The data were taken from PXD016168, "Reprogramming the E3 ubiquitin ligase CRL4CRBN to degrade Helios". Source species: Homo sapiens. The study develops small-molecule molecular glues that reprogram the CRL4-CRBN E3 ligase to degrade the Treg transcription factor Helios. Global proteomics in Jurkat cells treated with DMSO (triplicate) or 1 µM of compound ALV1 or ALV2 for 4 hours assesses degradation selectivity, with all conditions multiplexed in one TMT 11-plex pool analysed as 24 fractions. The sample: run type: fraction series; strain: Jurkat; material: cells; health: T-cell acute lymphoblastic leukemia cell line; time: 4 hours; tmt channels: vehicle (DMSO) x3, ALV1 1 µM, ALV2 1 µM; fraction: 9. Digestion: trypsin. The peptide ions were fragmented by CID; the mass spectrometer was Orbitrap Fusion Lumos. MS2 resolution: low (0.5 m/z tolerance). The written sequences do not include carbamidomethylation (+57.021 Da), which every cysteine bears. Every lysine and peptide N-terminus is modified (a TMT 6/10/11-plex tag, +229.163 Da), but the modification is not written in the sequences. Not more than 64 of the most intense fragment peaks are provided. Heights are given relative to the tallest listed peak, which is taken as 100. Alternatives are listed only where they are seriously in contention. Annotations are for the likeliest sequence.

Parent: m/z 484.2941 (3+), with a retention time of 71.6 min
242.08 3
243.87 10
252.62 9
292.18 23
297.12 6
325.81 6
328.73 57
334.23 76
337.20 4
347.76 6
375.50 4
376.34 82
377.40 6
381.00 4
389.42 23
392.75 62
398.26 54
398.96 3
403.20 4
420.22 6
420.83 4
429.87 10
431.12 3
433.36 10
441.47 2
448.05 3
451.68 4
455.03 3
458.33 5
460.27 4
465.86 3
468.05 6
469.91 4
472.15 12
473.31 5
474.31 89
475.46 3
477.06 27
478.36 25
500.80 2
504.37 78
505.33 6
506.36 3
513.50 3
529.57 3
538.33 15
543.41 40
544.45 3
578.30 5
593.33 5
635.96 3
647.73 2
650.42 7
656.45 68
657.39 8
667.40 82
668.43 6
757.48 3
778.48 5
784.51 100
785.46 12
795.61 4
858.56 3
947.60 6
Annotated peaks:
376.34: y1+
504.37: y2+
252.62: y2++
667.40: y3+
334.23: y3++
795.61: y4+
398.26: y4++
543.41: b3+
656.45: b4+
328.73: b4++
784.51: b5+
392.75: b5++
947.60: b6+
474.31: b6++
538.33: b7++
650.42: y3-NH3+
478.36: parent-H2O+++
377.40: y1+ M+1
505.33: y2+ M+1
544.45: b3+ M+1
657.39: b4+ M+1
668.43: y3+ M+1
785.46: b5+ M+1
Top hit: AELIQYQK (0.99)
PTMs: only the fixed ones
Mass error: +0.5 ppm
Backbone bonds with an ion: 5 of 7
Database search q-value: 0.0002
Protein match: Coiled-coil domain-containing protein 93 (CCDC93, Q567U6)
Taxon: Homo sapiens
Residues the ladder does not order: A1-L3